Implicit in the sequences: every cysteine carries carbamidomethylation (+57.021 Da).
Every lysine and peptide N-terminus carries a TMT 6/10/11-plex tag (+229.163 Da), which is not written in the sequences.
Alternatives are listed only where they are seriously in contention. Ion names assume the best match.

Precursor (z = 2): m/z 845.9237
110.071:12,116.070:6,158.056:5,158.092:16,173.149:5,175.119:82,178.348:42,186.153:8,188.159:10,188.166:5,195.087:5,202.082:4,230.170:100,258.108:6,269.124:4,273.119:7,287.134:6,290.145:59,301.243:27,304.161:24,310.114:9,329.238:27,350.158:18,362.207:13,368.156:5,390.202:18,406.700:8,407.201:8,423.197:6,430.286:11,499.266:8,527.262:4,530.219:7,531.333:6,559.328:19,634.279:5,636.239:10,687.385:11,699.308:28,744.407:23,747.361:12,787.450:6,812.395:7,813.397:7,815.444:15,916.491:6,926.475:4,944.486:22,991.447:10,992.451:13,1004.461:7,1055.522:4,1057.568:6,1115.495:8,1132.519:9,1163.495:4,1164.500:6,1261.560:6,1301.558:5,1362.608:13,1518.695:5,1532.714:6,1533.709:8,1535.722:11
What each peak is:
ion	m/z
y1-NH3	158.092
y1	175.119
internal SN	202.082
tag ion	230.170
internal EQ	258.108
y2-NH3	287.134
a1	301.243
y2	304.161
b1	329.238
b2	430.286
y4-NH3	530.219
a3	531.333
b3	559.328
y5	634.279
b4	687.385
b5	744.407
y6	747.361
a6	787.450
b6	815.444
a7	916.491
b7-H2O	926.475
b7	944.486
y9	1004.461
b8	1057.568
y10-NH3	1115.495
y10	1132.519
y11	1261.560
y12	1362.608
Possible sequences: {"VTEQGAELSNEER": "99%"}
Mods: only the fixed ones
Calculated monoisotopic mass: 1689.8372 Da
Cleavages seen: 10 of 12
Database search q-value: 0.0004
Precursor neutral mass: 1689.833 Da
Residues the ladder does not order: S9-E11

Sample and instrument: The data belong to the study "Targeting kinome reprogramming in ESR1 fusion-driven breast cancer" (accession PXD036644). The study's record names Homo sapiens and Mus musculus. Recorded for this sample: material: patient-derived xenograft tumor; clinical group: ER-positive breast cancer; fraction: 05. The digestion used trypsin. Run on LTQ Orbitrap, fragmented with HCD.